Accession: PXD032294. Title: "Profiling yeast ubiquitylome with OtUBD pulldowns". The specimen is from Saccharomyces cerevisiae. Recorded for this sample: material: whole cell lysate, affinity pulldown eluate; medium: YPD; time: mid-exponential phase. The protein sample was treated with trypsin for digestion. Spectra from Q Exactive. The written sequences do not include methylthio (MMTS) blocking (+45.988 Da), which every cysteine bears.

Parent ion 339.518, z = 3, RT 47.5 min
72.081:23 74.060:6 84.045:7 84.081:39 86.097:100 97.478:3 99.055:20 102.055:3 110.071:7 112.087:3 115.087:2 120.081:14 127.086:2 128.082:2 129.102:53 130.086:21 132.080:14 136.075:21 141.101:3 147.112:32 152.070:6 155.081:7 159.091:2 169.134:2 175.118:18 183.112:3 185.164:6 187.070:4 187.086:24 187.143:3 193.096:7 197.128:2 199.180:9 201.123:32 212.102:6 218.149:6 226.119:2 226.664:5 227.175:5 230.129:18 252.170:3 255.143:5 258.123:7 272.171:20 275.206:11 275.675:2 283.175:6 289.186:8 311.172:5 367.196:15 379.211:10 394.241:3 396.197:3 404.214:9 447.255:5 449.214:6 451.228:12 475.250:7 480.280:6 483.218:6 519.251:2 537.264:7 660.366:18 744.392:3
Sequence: SGKYTLGYK 0.98
Formula: C47H73N11O14
Explained intensity: 43%
Protein match: Large ribosomal subunit protein eL30 (RPL30, P14120)
Position in protein: 20-28
Organism: Saccharomyces cerevisiae
Order not shown by the fragments: S1-K3, Y4-T5, G7-Y8
Fragment matches: {"y1(2+)": 74.060, "imm. K-17": 84.081, "imm. L/I": 86.097, "y1-18": 129.102, "y1-17": 130.086, "imm. Y": 136.075, "y1": 147.112, "b3-18": 255.143, "y3": 367.196, "y4": 480.280, "b5-18": 519.251, "b5": 537.264, "y6": 744.392}